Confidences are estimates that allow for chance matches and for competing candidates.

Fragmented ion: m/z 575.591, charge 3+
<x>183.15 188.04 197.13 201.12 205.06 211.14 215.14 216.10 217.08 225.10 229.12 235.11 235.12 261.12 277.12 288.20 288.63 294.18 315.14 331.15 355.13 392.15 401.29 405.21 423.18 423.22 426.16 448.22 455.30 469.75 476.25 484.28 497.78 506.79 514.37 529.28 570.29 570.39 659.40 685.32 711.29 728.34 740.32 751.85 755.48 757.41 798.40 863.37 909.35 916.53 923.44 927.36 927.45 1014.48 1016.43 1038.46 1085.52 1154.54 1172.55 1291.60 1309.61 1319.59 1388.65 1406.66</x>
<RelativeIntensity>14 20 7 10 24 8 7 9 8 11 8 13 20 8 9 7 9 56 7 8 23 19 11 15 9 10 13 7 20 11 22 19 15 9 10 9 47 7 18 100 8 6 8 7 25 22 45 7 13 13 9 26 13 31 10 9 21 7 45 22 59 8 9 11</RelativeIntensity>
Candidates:
- GM(ox)NPHSASEIDFEFK, confident
Modified residues: oxidation on M2
Formula: C75H109N19O26S
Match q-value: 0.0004
Source protein: Acetyl-CoA carboxylase (ACC1, Q00955)
Neutral mass: 1723.751 Da
Order not shown by the fragments: G1-M2, F14-K15
Fragment matches:
m/z 201.12: int ID-CO
m/z 205.06: b2
m/z 217.08: int SE
m/z 225.10: int HS
m/z 229.12: int ID
m/z 235.12: int PH
m/z 277.12: int FE
m/z 294.18: y2
m/z 392.15: int DFE
m/z 405.21: y3-H2O
m/z 423.22: y3
m/z 570.29: y4
m/z 685.32: y5
m/z 711.29: b7
m/z 751.85: y13-H2O^2+
m/z 798.40: y6
m/z 863.37: b9-CH4SO
m/z 909.35: b9-H2O
m/z 927.36: b9
m/z 927.45: y7
m/z 1014.48: y8
m/z 1085.52: y9
m/z 1154.54: y10-H2O
m/z 1172.55: y10
m/z 1291.60: y11-H2O
m/z 1309.61: y11
m/z 1388.65: y12-H2O
m/z 1406.66: y12

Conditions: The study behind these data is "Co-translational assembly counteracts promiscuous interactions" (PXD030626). The analysed material came from Saccharomyces cerevisiae. The sample: material: affinity pull-down eluate. Digestion: trypsin. Run on Orbitrap Fusion Lumos. Where isotope peaks gave a fragment's charge, it was converted to its singly charged m/z.